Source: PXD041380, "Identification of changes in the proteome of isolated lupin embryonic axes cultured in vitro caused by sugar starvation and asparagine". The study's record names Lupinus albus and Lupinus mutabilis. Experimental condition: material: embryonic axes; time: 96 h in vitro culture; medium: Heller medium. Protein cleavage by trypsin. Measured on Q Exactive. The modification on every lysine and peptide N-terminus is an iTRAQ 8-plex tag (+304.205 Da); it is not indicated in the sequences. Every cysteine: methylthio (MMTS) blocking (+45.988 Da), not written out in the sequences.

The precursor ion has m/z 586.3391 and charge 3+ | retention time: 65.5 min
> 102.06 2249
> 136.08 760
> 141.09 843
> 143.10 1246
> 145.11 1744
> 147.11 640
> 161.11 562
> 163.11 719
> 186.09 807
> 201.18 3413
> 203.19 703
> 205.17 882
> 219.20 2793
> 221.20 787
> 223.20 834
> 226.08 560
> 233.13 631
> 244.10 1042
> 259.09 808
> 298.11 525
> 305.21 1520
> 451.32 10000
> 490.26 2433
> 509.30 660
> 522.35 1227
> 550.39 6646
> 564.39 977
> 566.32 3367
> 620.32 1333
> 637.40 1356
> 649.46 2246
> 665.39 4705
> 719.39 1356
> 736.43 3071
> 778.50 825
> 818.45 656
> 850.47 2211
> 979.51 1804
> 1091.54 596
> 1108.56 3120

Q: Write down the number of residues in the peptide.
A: 11 residues in total.

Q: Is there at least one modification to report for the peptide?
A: No, none.

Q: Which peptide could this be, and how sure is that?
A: FGGVANEEVVK
How sure: near certain

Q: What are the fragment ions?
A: {"internal EE": 259.09, "cleaved tag": 305.21, "y1": 451.32, "b2": 509.30, "y2": 550.39, "b3": 566.32, "a4": 637.40, "y3": 649.46, "b4": 665.39, "b5": 736.43, "y4": 778.50, "b6": 850.47, "b7": 979.51, "b8": 1108.56}

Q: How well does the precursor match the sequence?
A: That is an error of -1.5 ppm, since the calculated m/z is 586.3400.

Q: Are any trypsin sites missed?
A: Missed cleavages: none.

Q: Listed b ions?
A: b2, b3, b4, b5, b6, b7 and b8.

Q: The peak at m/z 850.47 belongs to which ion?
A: m/z 850.47: b6, the first 6 residues (FGGVAN), charge 1+.